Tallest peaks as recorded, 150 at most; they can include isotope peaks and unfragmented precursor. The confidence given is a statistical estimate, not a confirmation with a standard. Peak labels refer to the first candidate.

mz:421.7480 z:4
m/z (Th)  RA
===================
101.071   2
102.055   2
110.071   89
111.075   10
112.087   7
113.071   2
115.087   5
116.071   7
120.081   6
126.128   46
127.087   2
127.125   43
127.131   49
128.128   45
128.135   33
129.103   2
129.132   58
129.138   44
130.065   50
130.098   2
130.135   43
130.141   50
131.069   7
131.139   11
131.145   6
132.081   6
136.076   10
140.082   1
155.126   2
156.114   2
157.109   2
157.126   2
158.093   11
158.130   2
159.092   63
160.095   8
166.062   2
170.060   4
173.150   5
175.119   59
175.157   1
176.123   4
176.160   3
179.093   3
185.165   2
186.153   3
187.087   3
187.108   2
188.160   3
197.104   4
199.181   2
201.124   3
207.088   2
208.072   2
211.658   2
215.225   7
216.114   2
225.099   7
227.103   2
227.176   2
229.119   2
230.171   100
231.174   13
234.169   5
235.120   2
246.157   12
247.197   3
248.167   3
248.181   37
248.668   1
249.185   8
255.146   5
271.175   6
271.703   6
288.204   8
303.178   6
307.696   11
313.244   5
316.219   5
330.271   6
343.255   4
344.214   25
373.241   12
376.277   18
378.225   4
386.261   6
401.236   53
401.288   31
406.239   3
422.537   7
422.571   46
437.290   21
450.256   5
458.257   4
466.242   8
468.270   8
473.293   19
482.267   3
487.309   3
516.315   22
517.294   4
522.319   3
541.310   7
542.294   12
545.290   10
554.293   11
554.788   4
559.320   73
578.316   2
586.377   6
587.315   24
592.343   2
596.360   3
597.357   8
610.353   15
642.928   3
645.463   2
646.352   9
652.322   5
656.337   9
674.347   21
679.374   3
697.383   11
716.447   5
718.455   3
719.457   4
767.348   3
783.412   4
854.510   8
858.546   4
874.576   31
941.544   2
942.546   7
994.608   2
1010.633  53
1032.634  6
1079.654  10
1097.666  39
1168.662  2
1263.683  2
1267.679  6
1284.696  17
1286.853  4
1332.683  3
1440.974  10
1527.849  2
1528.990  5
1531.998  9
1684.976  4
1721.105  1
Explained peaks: 230.171 -> tag ion, 110.071 -> immonium H, 559.320 -> a3, 159.092 -> immonium W, 175.119 -> y1, 129.132 -> reporter ion, 1010.633 -> y6, 401.236 -> b2, 130.141 -> reporter ion, 127.131 -> reporter ion, 126.128 -> reporter ion, 128.128 -> reporter ion, 129.138 -> reporter ion, 130.135 -> reporter ion, 127.125 -> reporter ion, 1097.666 -> y7, 128.135 -> reporter ion, 401.288 -> y3, 344.214 -> b1, 587.315 -> b3, 516.315 -> y4, 437.290 -> y5++, 674.347 -> b4, 473.293 -> internal K[TMT6plex]D, 610.353 -> internal HK[TMT6plex]D, 231.174 -> tag ion 13C, 373.241 -> a2, 697.383 -> internal SHK[TMT6plex]D, 131.139 -> reporter ion, 158.093 -> y1-NH3, 1079.654 -> y7-H2O, 111.075 -> immonium H 13C, 656.337 -> b4-H2O, 646.352 -> a4, 160.095 -> immonium W 13C, 288.204 -> y2, 112.087 -> immonium R-NH3, 225.099 -> internal SH, 271.175 -> y2-NH3, 131.145 -> reporter ion, 586.377 -> internal K[TMT6plex]DL, 316.219 -> a1, 176.123 -> y1 13C, 197.104 -> internal SH-CO, 201.124 -> internal DL-CO, 229.119 -> internal DL, 199.181 -> internal LL-CO, 1168.662 -> b6, 157.109 -> y1-H2O, 227.176 -> internal LL, 207.088 -> internal SH-H2O
Peptide call: [TMT6plex]-NGWSHK[TMT6plex]DLLR - 99%
Mods: a TMT 6/10/11-plex tag on the N-terminus and a TMT 6/10/11-plex tag on K6
Elemental formula: C70[13C]8H124N20[15N]2O19
Calculated monoisotopic mass: 1682.9622 Da
Mass error: +0.4 ppm
Share of listed intensity explained: 68%
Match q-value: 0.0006
From protein: RNA-binding protein RO60 (RO60, P10155)
Position in protein: 175-184
Protein's organism: Homo sapiens
Neutral mass: 1682.963 Da
Order not shown by the fragments: none

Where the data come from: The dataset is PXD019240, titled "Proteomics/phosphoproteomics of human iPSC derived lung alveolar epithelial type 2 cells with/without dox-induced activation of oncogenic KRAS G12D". Organism(s): Homo sapiens. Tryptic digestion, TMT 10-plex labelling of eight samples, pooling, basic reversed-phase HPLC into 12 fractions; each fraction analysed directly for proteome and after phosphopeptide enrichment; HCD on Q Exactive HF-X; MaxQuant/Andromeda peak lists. Conditions of this sample: strain: iPSC line with NKX2-1 GFP and SFTPC tdTomato reporters; material: iPSC-derived alveolar epithelial type 2 cells; genotype: doxycycline-inducible KRAS G12D in AAVS1; extract: whole proteome; tmt mix: doxycycline vs vehicle. Enzymatic digestion was performed using trypsin. The data come from Q Exactive HF-X. The software merged each recognised isotope cluster into one peak at charge 1.